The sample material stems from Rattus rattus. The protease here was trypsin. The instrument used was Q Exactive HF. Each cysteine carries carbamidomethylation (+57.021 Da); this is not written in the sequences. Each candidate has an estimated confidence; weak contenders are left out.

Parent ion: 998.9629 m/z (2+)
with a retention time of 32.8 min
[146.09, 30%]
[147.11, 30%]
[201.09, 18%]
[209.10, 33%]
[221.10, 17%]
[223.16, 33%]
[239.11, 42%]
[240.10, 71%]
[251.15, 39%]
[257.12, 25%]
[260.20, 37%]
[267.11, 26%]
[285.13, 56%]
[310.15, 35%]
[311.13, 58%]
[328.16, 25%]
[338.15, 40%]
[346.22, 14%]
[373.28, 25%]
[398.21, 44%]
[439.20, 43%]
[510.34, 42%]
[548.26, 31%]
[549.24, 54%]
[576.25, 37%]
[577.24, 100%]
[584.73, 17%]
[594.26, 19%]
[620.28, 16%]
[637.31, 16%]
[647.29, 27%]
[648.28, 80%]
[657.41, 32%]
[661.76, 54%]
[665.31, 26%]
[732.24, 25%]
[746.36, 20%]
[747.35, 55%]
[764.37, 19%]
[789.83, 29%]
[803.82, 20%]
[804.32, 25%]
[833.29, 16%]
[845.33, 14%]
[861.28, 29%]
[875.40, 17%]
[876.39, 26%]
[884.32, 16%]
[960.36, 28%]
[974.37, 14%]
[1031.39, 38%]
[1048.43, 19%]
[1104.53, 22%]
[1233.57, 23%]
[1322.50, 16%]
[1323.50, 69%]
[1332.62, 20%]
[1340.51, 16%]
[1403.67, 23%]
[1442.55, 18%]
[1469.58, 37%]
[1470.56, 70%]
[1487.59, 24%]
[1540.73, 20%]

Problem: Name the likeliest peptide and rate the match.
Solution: QQAEHAVEGDCDFHILK (confidence 0.99)

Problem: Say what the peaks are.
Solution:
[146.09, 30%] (unassigned)
[147.11, 30%] (y1)
[201.09, 18%] (internal AE)
[209.10, 33%] (internal HA)
[221.10, 17%] (unassigned)
[223.16, 33%] (internal HI-CO)
[239.11, 42%] (b2-H2O)
[240.10, 71%] (b2-NH3)
[251.15, 39%] (internal HI)
[257.12, 25%] (b2)
[260.20, 37%] (y2)
[267.11, 26%] (internal EH)
[285.13, 56%] (internal FH)
[310.15, 35%] (b3-H2O)
[311.13, 58%] (b3-NH3)
[328.16, 25%] (b3)
[338.15, 40%] (internal AEH)
[346.22, 14%] (unassigned)
[373.28, 25%] (y3)
[398.21, 44%] (unassigned)
[439.20, 43%] (b4-H2O)
[510.34, 42%] (y4)
[548.26, 31%] (unassigned)
[549.24, 54%] (unassigned)
[576.25, 37%] (b5-H2O)
[577.24, 100%] (b5-NH3)
[584.73, 17%] (unassigned)
[594.26, 19%] (b5)
[620.28, 16%] (unassigned)
[637.31, 16%] (a6)
[647.29, 27%] (b6-H2O)
[648.28, 80%] (b6-NH3)
[657.41, 32%] (y5)
[661.76, 54%] (b12-H2O++)
[665.31, 26%] (b6)
[732.24, 25%] (unassigned)
[746.36, 20%] (b7-H2O)
[747.35, 55%] (b7-NH3)
[764.37, 19%] (b7)
[789.83, 29%] (unassigned)
[803.82, 20%] (b14-H2O++)
[804.32, 25%] (b14-NH3++)
[833.29, 16%] (unassigned)
[845.33, 14%] (unassigned)
[861.28, 29%] (unassigned)
[875.40, 17%] (b8-H2O)
[876.39, 26%] (b8-NH3)
[884.32, 16%] (unassigned)
[960.36, 28%] (unassigned)
[974.37, 14%] (unassigned)
[1031.39, 38%] (unassigned)
[1048.43, 19%] (b10-NH3)
[1104.53, 22%] (y9)
[1233.57, 23%] (y10)
[1322.50, 16%] (b12-H2O)
[1323.50, 69%] (b12-NH3)
[1332.62, 20%] (y11)
[1340.51, 16%] (b12)
[1403.67, 23%] (y12)
[1442.55, 18%] (unassigned)
[1469.58, 37%] (b13-H2O)
[1470.56, 70%] (b13-NH3)
[1487.59, 24%] (b13)
[1540.73, 20%] (y13)

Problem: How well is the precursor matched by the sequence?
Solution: +0.2 ppm, based on a calculated m/z of 998.9627.